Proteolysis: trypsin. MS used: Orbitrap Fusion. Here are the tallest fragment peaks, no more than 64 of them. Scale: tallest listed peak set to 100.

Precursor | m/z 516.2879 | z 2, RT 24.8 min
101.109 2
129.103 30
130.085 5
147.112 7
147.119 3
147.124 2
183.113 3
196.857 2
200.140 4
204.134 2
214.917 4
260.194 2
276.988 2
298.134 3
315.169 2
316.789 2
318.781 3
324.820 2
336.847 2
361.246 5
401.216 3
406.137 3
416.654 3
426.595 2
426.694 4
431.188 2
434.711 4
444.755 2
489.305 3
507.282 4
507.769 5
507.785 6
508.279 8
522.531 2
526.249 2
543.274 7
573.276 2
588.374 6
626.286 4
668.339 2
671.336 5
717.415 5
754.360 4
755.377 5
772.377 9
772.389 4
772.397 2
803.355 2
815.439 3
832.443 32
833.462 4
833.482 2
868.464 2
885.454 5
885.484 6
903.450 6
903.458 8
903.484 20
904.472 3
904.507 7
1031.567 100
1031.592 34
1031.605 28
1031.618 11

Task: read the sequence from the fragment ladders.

Precursor m/z = 516.2879, charge = 2+, neutral mass = 1030.561 Da.

Starting from water plus a proton (19.018), the y series reads from the C-terminus:
y1 147.112: +128.094 = K
y2 260.194: +113.082 = L/I
y3 361.246: +101.052 = T
y4 489.305: +128.059 = Q
y5 588.374: +99.069 = V
y6 717.415: +129.041 = E
y7 832.443: +115.028 = D
y8 903.484: +71.041 = A
How far from the last y ion to MH+? 128.08 = K

Reading from the N-terminal end, the b series starts at a proton (1.007):
b2 200.140: +199.133 = a mass that would fit A + K
b3 315.169: +115.029 = D
b5 543.274: +228.105 = a mass that would fit D + L/I, or E + V, or M + P, or N + N
b6 671.336: +128.062 = Q
b7 772.389: +101.053 = T
b8 885.454: +113.065 = L/I
The last b ion falls 128.10 short of MH+ minus water, which corresponds to K

matched_peptide = KADEVQTLK; calculated_mass = 1030.566 Da. Telling L from I takes more than these masses.

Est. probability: 0.99
Explained peaks: y1 at 147.112, y2 at 260.194, y3 at 361.246, y4 at 489.305, y5 at 588.374, y6 at 717.415, y7 at 832.443, y8 at 903.484, b2 at 200.140, b3 at 315.169, b5 at 543.274, b6 at 671.336, b7 at 772.389, b8 at 885.454, y1-H2O at 129.103, y1-NH3 at 130.085, b2-NH3 at 183.113, b3-NH3 at 298.134, b5-NH3 at 526.249, b7-H2O at 754.360, a1 at 101.109, precursor-H2O++ at 507.282, precursor-NH3++ at 507.769